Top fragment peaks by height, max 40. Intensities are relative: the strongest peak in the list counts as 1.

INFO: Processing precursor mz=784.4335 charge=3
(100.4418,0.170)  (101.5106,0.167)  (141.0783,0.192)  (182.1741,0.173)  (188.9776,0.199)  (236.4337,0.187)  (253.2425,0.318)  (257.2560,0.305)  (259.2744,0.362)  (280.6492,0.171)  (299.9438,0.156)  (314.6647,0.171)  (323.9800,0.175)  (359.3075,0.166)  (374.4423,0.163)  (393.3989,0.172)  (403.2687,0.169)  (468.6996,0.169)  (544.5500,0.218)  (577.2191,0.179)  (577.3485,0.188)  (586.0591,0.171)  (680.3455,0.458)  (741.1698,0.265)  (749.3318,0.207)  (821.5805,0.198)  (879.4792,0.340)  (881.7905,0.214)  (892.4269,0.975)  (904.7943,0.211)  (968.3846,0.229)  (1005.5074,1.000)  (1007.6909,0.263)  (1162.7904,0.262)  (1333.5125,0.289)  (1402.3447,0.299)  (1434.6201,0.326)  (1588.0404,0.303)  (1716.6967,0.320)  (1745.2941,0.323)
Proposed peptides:
#1 (+229.16)-DTFSPDLLQLIQSSSNK(+229.16) (prob. 90%)
Molecular formula: C98[13C]8H173N23[15N]2O34
Precursor mass error: +0.0 ppm
Bond coverage: 5 of 16
Source protein: Myosin VII (MGAL_10B076755, A0A8B6H951)
Protein positions: 576-592
Protein's organism: Mytilus galloprovincialis
Stretches of unproven order: D1-S4, P5-D6, L8-I11, Q12-S14, S15-K17
Labelled peaks: y3 at 577.3485, b4 at 680.3455, y6 at 879.4792, b6 at 892.4269, b7 at 1005.5074

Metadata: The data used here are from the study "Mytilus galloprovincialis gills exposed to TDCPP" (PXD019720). The material is from Mytilus galloprovincialis. The sample: run type: fraction series; material: gills; mixed conditions: control, solvent control (acetone) and TDCPP 10 µg/L at 7 and 28 days; extract: high pH reversed-phase peptide fraction; fraction: fraction 6. The sample was digested using trypsin. These spectra were measured on LTQ Orbitrap Elite.